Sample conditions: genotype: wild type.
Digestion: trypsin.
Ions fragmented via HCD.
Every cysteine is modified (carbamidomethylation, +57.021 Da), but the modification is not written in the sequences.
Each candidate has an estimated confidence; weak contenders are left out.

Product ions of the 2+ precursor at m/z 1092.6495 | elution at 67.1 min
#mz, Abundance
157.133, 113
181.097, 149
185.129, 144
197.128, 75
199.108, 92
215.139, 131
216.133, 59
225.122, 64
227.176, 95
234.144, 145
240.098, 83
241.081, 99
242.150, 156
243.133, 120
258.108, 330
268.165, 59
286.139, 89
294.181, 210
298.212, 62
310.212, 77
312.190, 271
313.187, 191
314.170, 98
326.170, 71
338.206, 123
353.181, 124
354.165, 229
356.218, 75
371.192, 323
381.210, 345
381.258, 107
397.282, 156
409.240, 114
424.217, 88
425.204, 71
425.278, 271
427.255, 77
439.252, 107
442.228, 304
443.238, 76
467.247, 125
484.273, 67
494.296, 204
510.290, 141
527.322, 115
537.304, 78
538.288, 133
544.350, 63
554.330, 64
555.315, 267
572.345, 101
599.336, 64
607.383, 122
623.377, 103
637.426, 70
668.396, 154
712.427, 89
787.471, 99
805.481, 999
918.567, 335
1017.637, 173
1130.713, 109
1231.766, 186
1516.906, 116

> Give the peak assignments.
157.133 [a2], 181.097 [internal PT-H2O], 185.129 [b2], 197.128 [internal IT-H2O], 199.108 [internal PT], 215.139 [internal IT], 216.133 [y2-H2O], 225.122 [internal EL-H2O], 227.176 [internal LL], 234.144 [y2], 240.098 [internal QE-H2O], 242.150 [internal LQ], 243.133 [internal EL], 258.108 [internal QE], 286.139 [internal LGD], 294.181 [internal IPT-H2O], 310.212 [internal VIP], 312.190 [internal IPT], 313.187 [b3], 338.206 [internal ELL-H2O], 353.181 [internal LQE-H2O], 356.218 [internal ELL], 371.192 [internal LQE], 381.210 [y3], 424.217 [b4-H2O], 425.204 [b4-NH3], 425.278 [internal IPTL], 442.228 [b4], 484.273 [internal LQEL], 494.296 [y4], 527.322 [a5], 537.304 [b5-H2O], 538.288 [b5-NH3], 555.315 [b5], 572.345 [internal PTLIF], 607.383 [y5], 668.396 [b6], 787.471 [y7-H2O], 805.481 [y7], 918.567 [y8], 1017.637 [y9], 1130.713 [y10], 1231.766 [y11], 1516.906 [y14]

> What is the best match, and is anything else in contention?
ALQELLGDITLVIPTLIFSK
Chance of being right: 99%

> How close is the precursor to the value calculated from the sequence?
+1.3 ppm, based on a calculated m/z of 1092.6481.